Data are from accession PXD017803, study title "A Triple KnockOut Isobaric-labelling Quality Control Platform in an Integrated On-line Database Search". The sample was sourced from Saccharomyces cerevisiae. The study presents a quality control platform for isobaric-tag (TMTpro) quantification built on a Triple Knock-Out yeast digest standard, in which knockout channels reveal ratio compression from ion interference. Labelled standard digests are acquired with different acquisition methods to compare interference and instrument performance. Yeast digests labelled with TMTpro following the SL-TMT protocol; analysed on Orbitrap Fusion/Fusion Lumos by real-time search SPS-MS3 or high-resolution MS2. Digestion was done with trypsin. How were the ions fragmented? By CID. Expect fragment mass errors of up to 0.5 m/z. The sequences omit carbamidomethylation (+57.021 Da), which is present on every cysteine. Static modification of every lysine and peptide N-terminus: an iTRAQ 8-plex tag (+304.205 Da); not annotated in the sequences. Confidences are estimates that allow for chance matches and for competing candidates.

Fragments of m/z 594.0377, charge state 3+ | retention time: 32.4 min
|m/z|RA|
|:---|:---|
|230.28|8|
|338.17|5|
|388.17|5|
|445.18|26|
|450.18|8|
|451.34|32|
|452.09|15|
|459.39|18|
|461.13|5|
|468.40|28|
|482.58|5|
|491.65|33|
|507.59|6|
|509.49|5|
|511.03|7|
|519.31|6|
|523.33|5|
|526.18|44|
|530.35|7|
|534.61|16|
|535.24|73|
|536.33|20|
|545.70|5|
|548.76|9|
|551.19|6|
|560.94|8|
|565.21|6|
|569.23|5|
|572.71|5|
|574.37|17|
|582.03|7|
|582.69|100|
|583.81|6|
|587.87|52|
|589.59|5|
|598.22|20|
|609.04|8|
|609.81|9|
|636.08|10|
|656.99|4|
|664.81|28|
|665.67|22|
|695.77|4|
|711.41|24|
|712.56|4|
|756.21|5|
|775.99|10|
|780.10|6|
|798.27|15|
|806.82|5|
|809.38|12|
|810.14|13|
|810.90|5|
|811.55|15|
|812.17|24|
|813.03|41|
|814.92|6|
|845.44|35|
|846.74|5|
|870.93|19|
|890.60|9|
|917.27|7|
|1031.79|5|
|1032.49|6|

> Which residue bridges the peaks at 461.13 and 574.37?
The step is 113.24; leucine or isoleucine (L/I) has residue mass 113.08 and matches it.

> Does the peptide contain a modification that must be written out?
No.

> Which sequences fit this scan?
GVLTVAHSIFK (confidence 99%)

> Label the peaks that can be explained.
* 451.34 = y1
* 598.22 = y2
* 711.41 = y3
* 798.27 = y4
* 468.40 = y5(2+)
* 461.13 = b2
* 574.37 = b3
* 845.44 = b6
* 491.65 = b7(2+)
* 535.24 = b8(2+)
* 459.39 = y5-H2O(2+)
* 526.18 = b8-H2O(2+)
* 582.69 = b9-H2O(2+)
* 587.87 = p-H2O(3+)
* 712.56 = y3 isotope

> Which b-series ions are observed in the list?
b2, b3, b6, b7 and b8.

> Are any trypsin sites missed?
No.

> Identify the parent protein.
Importin alpha re-exporter (CSE1, P33307), residues 142 to 152.